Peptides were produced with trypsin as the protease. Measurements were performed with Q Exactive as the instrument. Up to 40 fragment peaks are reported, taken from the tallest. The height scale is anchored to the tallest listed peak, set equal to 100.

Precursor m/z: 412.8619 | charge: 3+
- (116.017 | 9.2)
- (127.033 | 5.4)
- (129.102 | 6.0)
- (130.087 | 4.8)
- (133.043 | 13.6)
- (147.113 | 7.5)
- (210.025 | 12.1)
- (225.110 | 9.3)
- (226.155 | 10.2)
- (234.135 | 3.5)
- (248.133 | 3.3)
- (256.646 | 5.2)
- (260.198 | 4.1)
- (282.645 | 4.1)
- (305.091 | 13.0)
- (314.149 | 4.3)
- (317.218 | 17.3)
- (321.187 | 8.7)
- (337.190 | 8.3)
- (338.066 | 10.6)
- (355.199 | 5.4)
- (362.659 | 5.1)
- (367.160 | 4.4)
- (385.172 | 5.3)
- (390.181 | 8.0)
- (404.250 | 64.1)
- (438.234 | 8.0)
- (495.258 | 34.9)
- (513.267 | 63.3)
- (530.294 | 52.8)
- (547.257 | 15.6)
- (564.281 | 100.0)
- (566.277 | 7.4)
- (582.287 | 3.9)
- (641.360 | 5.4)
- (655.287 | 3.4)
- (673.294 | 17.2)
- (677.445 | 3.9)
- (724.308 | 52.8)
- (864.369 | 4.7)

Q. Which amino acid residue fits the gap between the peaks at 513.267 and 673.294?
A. The match is cysteine (C) with carbamidomethylation: gap 160.027, residue mass 160.031.

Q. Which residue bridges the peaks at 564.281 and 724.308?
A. The spacing comes out at 160.027. That corresponds to cysteine (C) with carbamidomethylation, residue mass 160.031.

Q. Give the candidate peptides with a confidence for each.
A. KPEGTC[+57.0215]C[+57.0215]SGLK
Confidence: 99%
Also possible: none found

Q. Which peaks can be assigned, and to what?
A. {"129.102": "y1-H2O", "130.087": "y1-NH3", "133.043": "immonium C(cam)", "147.113": "y1", "226.155": "b2", "248.133": "b5-H2O^2", "260.198": "y2", "282.645": "y5^2", "305.091": "C[+57.0215]SG internal", "317.218": "y3", "337.190": "b3-H2O", "355.199": "b3", "362.659": "y6^2", "385.172": "PEGT internal", "404.250": "y4", "495.258": "b5-H2O", "513.267": "b5", "547.257": "y5-NH3", "564.281": "y5", "655.287": "b6-H2O", "673.294": "b6", "724.308": "y6", "864.369": "y8-H2O"}